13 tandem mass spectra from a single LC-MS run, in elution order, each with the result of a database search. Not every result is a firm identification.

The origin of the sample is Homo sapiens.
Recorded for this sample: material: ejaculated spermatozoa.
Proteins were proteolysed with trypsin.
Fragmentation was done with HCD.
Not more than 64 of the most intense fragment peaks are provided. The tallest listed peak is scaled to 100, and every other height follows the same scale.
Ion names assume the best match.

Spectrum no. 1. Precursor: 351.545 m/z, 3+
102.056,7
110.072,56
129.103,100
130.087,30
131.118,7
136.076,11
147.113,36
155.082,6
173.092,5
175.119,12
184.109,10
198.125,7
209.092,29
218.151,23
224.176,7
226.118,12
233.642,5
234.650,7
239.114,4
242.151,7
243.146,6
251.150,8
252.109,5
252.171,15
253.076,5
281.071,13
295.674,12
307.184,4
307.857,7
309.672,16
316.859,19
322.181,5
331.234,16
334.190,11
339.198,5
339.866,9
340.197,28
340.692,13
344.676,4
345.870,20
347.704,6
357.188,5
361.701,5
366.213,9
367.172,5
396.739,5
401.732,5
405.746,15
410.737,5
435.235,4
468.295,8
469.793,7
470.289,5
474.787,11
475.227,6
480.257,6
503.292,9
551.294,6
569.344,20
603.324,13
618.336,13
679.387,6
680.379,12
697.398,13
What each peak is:
  110.072 immonium H
  129.103 y1-H2O+
  130.087 y1-NH3+
  147.113 y1+
  218.151 y2+
  226.118 b2-NH3+
  233.642 b4-H2O++
  234.650 y4++
  239.114 internal TH
  242.151 internal IQ
  243.146 b2+
  251.150 internal HL
  331.234 y3+
  340.197 y6-H2O++
  340.692 y6-NH3++
  345.870 precursor-NH3+++
  361.701 b6++
  367.172 internal QTH
  396.739 y7-H2O++
  405.746 y7++
  468.295 y4+
  469.793 y8++
  480.257 internal IQTH
  569.344 y5+
  679.387 y6-H2O+
  680.379 y6-NH3+
  697.398 y6+
Proposed peptide: NKIQTHLAK [99%]
Calculated monoisotopic mass: 1051.6138 Da | Protein match: Tektin-3 (TEKT3, Q9BXF9)

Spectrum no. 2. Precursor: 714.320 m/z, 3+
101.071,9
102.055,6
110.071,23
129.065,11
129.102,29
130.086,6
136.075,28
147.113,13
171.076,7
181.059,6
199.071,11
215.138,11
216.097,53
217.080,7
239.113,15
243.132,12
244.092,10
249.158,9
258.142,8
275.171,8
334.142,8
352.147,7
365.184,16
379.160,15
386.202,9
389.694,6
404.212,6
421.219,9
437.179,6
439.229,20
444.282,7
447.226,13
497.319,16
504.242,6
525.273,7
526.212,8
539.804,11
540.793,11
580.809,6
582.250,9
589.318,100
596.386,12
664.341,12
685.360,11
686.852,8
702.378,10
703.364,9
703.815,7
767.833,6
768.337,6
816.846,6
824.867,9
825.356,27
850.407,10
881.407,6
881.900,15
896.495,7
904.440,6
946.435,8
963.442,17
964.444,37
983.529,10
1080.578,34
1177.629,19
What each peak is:
  101.071 immonium Q
  102.055 immonium E
  129.102 y1-H2O+
  130.086 y1-NH3+
  136.075 immonium Y
  147.113 y1+
  199.071 b2-NH3+
  216.097 b2+
  258.142 y2-NH3+
  275.171 y2+
  379.160 b3+
  386.202 y3-H2O+
  404.212 y3+
  703.815 y11++
  768.337 y12++
  816.846 y13-NH3++
  825.356 y13++
  881.900 y14++
  904.440 y7+
  963.442 y15++
Proposed peptide: TNYINENMEQN(deam)EQKEQK [60%]; or TNYINENMEQNEQ(deam)KEQK [30%]
The doubt is over which residue is modified.
Protein match: Leucine-rich repeat-containing protein 37B (LRRC37B, Q96QE4)

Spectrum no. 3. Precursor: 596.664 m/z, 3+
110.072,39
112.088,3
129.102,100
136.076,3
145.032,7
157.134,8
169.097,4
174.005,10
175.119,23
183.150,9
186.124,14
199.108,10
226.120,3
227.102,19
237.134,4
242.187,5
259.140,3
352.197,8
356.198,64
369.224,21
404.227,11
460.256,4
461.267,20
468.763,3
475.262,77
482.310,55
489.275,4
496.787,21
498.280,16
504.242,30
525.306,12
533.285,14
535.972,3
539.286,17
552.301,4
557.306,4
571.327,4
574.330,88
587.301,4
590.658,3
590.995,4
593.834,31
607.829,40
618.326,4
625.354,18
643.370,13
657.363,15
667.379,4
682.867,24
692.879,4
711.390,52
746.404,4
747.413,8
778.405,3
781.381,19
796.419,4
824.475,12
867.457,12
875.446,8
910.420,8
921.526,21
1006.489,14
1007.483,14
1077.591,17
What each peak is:
  110.072 immonium H
  112.088 immonium R-NH3
  169.097 internal AP
  175.119 y1+
  237.134 internal HV
  242.187 internal IK
  259.140 y2-NH3+
  356.198 y6++
  404.227 y3+
  461.267 y8++
  475.262 y4+
  496.787 y9++
  498.280 y13+++
  535.972 y14+++
  539.286 b5+
  552.301 y10-H2O++
  557.306 y5-NH3+
  574.330 y5+
  590.658 precursor-H2O+++
  590.995 precursor-H2O+++ isotope
  607.829 b11++
  625.354 y11++
  657.363 b12++
  667.379 b6+
  682.867 y12++
  692.879 b13++
  711.390 y6+
  778.405 b7-H2O+
  796.419 b7+
  824.475 y7+
  867.457 b8+
  921.526 y8+
  1077.591 b10+
Proposed peptide: (pyro)-QAIKDKEAPLHVAQTR [99%]
Calculated monoisotopic mass: 1786.9690 Da | Protein match: Tektin-4 (TEKT4, Q8WW24)

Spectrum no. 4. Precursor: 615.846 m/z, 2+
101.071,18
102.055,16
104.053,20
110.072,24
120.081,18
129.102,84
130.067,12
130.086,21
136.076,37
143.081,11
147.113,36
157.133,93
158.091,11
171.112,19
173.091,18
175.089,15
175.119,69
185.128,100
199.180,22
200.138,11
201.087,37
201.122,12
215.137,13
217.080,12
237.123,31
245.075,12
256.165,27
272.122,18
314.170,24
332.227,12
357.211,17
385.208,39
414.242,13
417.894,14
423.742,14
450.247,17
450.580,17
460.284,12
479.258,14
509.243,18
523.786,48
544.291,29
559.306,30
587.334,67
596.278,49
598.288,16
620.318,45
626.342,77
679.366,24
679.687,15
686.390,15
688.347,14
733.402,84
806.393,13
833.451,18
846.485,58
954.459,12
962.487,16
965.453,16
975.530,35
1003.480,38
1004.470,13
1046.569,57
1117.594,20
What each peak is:
  101.071 immonium Q
  102.055 immonium E
  129.102 y1-H2O+
  130.086 y1-NH3+
  143.081 internal AA
  147.113 y1+
  157.133 a2+
  173.091 internal AE-CO
  185.128 b2+
  201.087 internal AE
  256.165 b3+
  272.122 internal AAE
  314.170 internal AEI
  332.227 y3+
  357.211 a4+
  385.208 b4+
  423.742 y7++
  460.284 y4+
  479.258 y8-H2O++
  523.786 y9++
  559.306 y10++
  620.318 y5+
  733.402 y6+
  846.485 y7+
  975.530 y8+
  1046.569 y9+
  1117.594 y10+
Proposed peptide: LAAEILC(cam)QGKK [99%]
Calculated monoisotopic mass: 1229.6802 Da | Protein match: Interferon-inducible GTPase 5 (IRGC, Q6NXR0)

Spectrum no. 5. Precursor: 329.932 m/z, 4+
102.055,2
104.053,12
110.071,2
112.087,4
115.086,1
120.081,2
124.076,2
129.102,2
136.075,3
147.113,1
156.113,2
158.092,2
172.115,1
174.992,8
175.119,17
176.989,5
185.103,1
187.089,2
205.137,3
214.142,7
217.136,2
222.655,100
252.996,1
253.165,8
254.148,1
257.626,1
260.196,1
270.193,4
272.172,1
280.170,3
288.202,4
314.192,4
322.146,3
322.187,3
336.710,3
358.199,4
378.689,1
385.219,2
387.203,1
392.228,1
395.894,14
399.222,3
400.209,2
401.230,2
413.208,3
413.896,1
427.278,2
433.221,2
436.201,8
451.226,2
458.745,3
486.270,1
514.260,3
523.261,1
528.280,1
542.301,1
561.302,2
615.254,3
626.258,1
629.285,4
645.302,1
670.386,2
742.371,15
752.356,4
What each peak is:
  102.055 immonium E
  104.053 immonium M
  112.087 immonium R-NH3
  158.092 y1-NH3+
  175.119 y1+
  214.142 y3-NH3++
  217.136 a2+
  222.655 y3++
  270.193 internal LR
  280.170 y4++
  314.192 y2-NH3+
  336.710 y5++
  358.199 y8+++
  385.219 internal LRD
  392.228 y6-H2O++
  395.894 y9+++
  401.230 b3+
  427.278 y3-NH3+
  458.745 y7++
  514.260 internal LRDE
  528.280 y8-NH3++
  542.301 y4-NH3+
  645.302 b5+
Proposed peptide: MLRDELDLRR [99%]
Calculated monoisotopic mass: 1315.7031 Da | Protein match: Dynein regulatory complex subunit 4 (GAS8, O95995)

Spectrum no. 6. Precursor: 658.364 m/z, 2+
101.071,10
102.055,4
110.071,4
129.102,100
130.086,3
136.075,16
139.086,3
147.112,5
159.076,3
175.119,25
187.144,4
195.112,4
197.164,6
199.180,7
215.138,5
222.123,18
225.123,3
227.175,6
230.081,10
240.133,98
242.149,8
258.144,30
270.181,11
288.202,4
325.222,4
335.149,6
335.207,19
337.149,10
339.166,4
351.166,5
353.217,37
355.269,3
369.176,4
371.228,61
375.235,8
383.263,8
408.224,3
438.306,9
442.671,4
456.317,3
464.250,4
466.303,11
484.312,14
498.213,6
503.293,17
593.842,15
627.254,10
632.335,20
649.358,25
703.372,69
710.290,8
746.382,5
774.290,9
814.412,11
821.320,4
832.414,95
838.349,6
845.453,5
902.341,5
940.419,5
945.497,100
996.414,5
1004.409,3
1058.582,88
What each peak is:
  101.071 immonium Q
  102.055 a1+
  175.119 y1+
  199.180 internal LL-CO
  227.175 internal LL
  240.133 b2-H2O+
  258.144 b2+
  288.202 y2+
  353.217 b3-H2O+
  355.269 internal KLL
  371.228 b3+
  375.235 y3+
  456.317 a4+
  464.250 y8-H2O++
  466.303 b4-H2O+
  484.312 b4+
  503.293 y4+
  593.842 y10++
  632.335 y5+
  649.358 precursor-H2O++
  703.372 y6+
  832.414 y7+
  945.497 y8+
  1058.582 y9+
Proposed peptide: EKLLEAEQSLR [99%]
Calculated monoisotopic mass: 1314.7143 Da | Protein match: Tektin-4 (TEKT4, Q8WW24)

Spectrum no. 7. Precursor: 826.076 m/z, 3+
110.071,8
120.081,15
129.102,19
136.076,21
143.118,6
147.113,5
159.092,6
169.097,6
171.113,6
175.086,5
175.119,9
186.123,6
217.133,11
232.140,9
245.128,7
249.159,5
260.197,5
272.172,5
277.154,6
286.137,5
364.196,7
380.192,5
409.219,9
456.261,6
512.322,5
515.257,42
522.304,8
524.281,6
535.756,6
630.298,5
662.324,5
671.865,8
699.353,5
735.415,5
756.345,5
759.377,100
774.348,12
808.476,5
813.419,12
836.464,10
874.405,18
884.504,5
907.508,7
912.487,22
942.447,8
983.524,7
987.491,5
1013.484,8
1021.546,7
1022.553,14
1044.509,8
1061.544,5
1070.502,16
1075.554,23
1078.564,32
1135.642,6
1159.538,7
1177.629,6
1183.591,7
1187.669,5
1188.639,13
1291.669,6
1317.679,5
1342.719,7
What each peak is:
  120.081 immonium F
  136.076 immonium Y
  143.118 internal GL-CO
  169.097 b2-H2O+
  171.113 internal GL
  175.119 y1+
  217.133 internal PF-CO
  232.140 y2+
  245.128 internal PF
  277.154 b5-H2O++
  286.137 internal DGL
  380.192 y7++
  515.257 y5+
  662.324 y6+
  759.377 y7+
  774.348 y14-NH3++
  813.419 b7+
  874.405 y8+
  912.487 b8+
  987.491 y9+
  1044.509 y10+
  1075.554 b9+
  1159.538 y11+
  1188.639 b10+
  1317.679 b11+
Proposed peptide: VSDLRNQVYLEDGLDPFPGEGR [99%]
Calculated monoisotopic mass: 2475.2030 Da | Protein match: UBX domain-containing protein 11 (UBXN11, Q5T124)

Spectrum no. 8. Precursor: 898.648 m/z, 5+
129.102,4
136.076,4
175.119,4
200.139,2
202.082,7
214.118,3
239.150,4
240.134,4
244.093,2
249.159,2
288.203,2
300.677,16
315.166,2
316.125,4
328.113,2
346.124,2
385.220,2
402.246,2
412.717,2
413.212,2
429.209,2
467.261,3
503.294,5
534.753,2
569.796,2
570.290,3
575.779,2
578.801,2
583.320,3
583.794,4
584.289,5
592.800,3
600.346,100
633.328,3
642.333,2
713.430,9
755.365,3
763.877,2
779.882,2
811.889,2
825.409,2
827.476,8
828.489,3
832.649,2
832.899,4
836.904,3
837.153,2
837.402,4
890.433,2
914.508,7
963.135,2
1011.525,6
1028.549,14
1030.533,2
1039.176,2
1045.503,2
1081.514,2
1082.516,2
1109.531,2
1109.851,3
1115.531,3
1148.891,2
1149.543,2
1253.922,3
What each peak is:
  136.076 immonium Y
  175.119 y1+
  202.082 internal NS
  214.118 internal NV
  239.150 b2-H2O+
  240.134 b2-NH3+
  244.093 internal EN
  288.203 y2+
  300.677 y5++
  315.166 internal TVN
  316.125 internal NSN
  328.113 internal DET-H2O
  346.124 internal DET
  385.220 b3+
  402.246 y3+
  412.717 b7-H2O++
  413.212 b7-NH3++
  429.209 internal NSNI
  467.261 b4-NH3+
  503.294 y4+
  534.753 b9-NH3++
  583.320 y5-NH3+
  583.794 b10-H2O++
  584.289 b10-NH3++
  592.800 b10++
  600.346 y5+
  633.328 b11-H2O++
  642.333 b11++
  713.430 y6+
  755.365 b13-NH3++
  763.877 b13++
  825.409 b7-NH3+
  827.476 y7+
  914.508 y8+
  1011.525 y9-NH3+
  1028.549 y9+
Proposed peptide: QKQVKDN(deam)ENVVNEYSSELEKHQLYIDETVNSNIPTNLR [60%]; or QKQVKDNEN(deam)VVNEYSSELEKHQLYIDETVNSNIPTNLR [15%]; or Q(deam)KQVKDNENVVNEYSSELEKHQLYIDETVNSNIPTNLR [5%]; or QKQ(deam)VKDNENVVNEYSSELEKHQLYIDETVNSNIPTNLR [5%]
The doubt is over which residue is modified.
Protein match: Fibrinogen beta chain (FGB, P02675)

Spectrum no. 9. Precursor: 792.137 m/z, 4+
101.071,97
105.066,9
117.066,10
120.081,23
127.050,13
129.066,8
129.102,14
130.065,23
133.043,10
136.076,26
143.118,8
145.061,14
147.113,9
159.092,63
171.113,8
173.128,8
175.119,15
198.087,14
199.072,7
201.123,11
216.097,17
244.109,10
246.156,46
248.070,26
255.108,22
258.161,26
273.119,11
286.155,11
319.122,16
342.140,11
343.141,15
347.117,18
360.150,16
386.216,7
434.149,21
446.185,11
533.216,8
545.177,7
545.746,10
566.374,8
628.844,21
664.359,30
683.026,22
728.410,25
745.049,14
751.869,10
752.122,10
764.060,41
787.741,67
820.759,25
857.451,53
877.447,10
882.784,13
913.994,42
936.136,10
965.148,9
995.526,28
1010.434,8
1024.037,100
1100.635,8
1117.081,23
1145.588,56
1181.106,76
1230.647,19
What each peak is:
  101.071 immonium Q
  117.066 a2+
  127.050 b2-H2O+
  129.066 internal AG
  133.043 immonium C(cam)
  136.076 immonium Y
  143.118 internal VA-CO
  145.061 b2+
  159.092 immonium W
  171.113 internal VA
  173.128 internal SI-CO
  175.119 y1+
  198.087 internal SQ-H2O
  201.123 internal SI
  216.097 internal SQ
  244.109 internal GW
  246.156 y2+
  248.070 internal SC(cam)
  255.108 b3-H2O+
  258.161 internal WV-CO
  273.119 b3+
  286.155 internal WV
  319.122 internal C(cam)W-CO
  342.140 b4-H2O+
  347.117 internal C(cam)W
  360.150 b4+
  434.149 internal SC(cam)W
  446.185 internal C(cam)WV
  533.216 internal SC(cam)WV
  628.844 y11++
  664.359 y12++
  683.026 y18+++
  728.410 y13++
  745.049 y19+++
  764.060 y20+++
  787.741 y21+++
  820.759 y22+++
  857.451 y15++
  882.784 y23+++
  913.994 y16++
  936.136 y24+++
  965.148 y25+++
  995.526 y17++
  1024.037 y18++
  1117.081 y19++
  1145.588 y20++
  1181.106 y21++
  1230.647 y22++
Proposed peptide: GSQSC(cam)WVAGWGYIEEKAPRPSSILMEAR [99%]
Calculated monoisotopic mass: 3164.5172 Da | Protein match: Acrosin (ACR, P10323)

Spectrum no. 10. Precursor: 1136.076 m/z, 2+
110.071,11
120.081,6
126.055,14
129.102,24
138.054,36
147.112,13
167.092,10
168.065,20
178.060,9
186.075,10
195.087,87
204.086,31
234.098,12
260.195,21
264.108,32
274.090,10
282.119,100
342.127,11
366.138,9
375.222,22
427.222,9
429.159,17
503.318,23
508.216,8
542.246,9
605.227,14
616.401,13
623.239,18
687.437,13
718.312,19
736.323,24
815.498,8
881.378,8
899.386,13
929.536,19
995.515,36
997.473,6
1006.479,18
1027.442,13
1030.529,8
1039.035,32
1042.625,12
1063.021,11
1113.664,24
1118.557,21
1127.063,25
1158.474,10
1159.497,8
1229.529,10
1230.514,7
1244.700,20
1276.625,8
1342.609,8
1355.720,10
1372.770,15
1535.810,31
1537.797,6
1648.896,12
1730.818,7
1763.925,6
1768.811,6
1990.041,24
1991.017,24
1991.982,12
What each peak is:
  110.071 immonium H
  129.102 y1-H2O+
  147.112 y1+
  167.092 a2+
  195.087 b2+
  260.195 y2+
  264.108 b3-H2O+
  282.119 b3+
  342.127 internal PED
  375.222 y3+
  429.159 internal SPED
  503.318 y4+
  508.216 b5+
  605.227 b6-H2O+
  616.401 y5+
  623.239 b6+
  687.437 y6+
  718.312 b7-H2O+
  736.323 b7+
  815.498 y7+
  881.378 b8-H2O+
  899.386 b8+
  929.536 y8+
  995.515 y17++
  997.473 b18-H2O++
  1006.479 b18++
  1027.442 b9+
  1030.529 y18-NH3++
  1039.035 y18++
  1042.625 y9+
  1063.021 b19++
  1113.664 y10+
  1127.063 precursor-H2O++
  1158.474 b10+
  1229.529 b11+
  1244.700 y11+
  1342.609 b12+
  1355.720 y12-NH3+
  1372.770 y12+
  1535.810 y13+
  1648.896 y14+
  1763.925 y15+
  1768.811 b16+
  1990.041 y17+
Proposed peptide: GHSPEDIYQMALNQALKDLK [99%]
Calculated monoisotopic mass: 2270.1365 Da | Protein match: L-amino-acid oxidase (IL4I1, Q96RQ9)

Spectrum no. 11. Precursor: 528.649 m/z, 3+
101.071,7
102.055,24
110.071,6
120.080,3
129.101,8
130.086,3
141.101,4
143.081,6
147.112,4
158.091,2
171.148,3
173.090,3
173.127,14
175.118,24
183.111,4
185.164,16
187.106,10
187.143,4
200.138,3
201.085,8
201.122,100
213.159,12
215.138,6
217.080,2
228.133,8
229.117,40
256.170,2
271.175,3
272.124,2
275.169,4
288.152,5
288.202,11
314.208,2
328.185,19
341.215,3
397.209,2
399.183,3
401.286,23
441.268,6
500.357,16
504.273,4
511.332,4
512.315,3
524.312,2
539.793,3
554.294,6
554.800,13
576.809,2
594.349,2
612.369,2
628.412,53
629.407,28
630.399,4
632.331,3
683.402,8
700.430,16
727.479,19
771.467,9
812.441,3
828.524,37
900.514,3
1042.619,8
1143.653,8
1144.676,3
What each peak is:
  101.071 immonium Q
  158.091 y1-NH3+
  175.118 y1+
  185.164 internal IV-CO
  187.143 internal LT-CO
  200.138 internal VQ-CO
  201.122 a2+
  213.159 internal IV
  215.138 internal LT
  217.080 internal TN(deam)
  228.133 internal VQ
  229.117 b2+
  271.175 y2-NH3+
  288.202 y2+
  314.208 internal VLT
  328.185 b3+
  341.215 internal VQL
  401.286 y3+
  441.268 b4+
  511.332 y4-H2O+
  512.315 y4-NH3+
  628.412 y5+
  727.479 y6+
  828.524 y7+
  1042.619 y9+
Proposed peptide: DIVLTN(deam)VTVVQLLR [99%]
Calculated monoisotopic mass: 1582.9294 Da | Protein match: Glyceraldehyde-3-phosphate dehydrogenase, testis-specific (GAPDHS, O14556)

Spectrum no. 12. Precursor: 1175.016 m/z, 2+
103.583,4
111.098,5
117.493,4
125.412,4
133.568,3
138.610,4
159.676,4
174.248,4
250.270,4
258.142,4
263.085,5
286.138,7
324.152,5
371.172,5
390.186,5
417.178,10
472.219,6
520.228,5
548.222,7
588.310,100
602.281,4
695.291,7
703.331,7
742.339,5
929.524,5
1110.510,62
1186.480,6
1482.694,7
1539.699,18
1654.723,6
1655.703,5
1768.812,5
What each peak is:
  258.142 a3+
  263.085 internal MM
  286.138 b3+
  417.178 b4+
  548.222 b5+
  588.310 y5+
  695.291 b6+
  703.331 y6+
  1110.510 y9+
  1482.694 y12+
  1539.699 y13+
  1654.723 y14+
Proposed peptide: N(deam)GIMMFDGPFQPFYDPSTQR [90%]
Calculated monoisotopic mass: 2348.0242 Da | Protein match: UBX domain-containing protein 11 (UBXN11, Q5T124)

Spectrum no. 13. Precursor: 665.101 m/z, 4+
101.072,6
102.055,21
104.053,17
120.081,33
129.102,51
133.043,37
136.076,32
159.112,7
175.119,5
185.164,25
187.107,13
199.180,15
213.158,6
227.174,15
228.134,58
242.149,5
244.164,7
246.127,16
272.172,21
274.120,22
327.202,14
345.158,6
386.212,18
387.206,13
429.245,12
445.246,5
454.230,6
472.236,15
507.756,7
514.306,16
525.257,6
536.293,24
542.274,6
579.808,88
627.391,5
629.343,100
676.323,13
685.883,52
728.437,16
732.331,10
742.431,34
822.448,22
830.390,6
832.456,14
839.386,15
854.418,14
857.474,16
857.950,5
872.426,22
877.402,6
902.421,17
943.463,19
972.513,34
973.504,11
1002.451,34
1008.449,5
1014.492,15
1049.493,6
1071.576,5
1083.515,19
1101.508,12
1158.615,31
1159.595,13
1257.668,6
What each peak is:
  102.055 immonium E
  133.043 immonium C(cam)
  159.112 internal VS-CO
  175.119 y1+
  185.164 internal IV-CO
  187.107 internal VS
  199.180 internal LI-CO
  213.158 internal IV
  227.174 internal LI
  246.127 internal C(cam)L-CO
  272.172 y2+
  274.120 internal C(cam)L
  345.158 internal AC(cam)L
  386.212 y3+
  387.206 internal C(cam)LI
  429.245 y7++
  514.306 y4+
  536.293 y9++
  579.808 y10++
  627.391 y5+
  629.343 y11++
  685.883 y12++
  728.437 y6+
  742.431 y13++
  822.448 y14++
  854.418 b9-H2O+
  857.474 y7+
  857.950 y15++
  872.426 b9+
  943.463 b10+
  972.513 y8+
  1014.492 b11+
  1071.576 y9+
  1158.615 y10+
  1257.668 y11+
Proposed peptide: IN(deam)ALTAASEAAC(cam)LIVSVDETIKNPR [98%]
Calculated monoisotopic mass: 2656.3742 Da | Protein match: T-complex protein 1 subunit eta (CCT7, Q99832)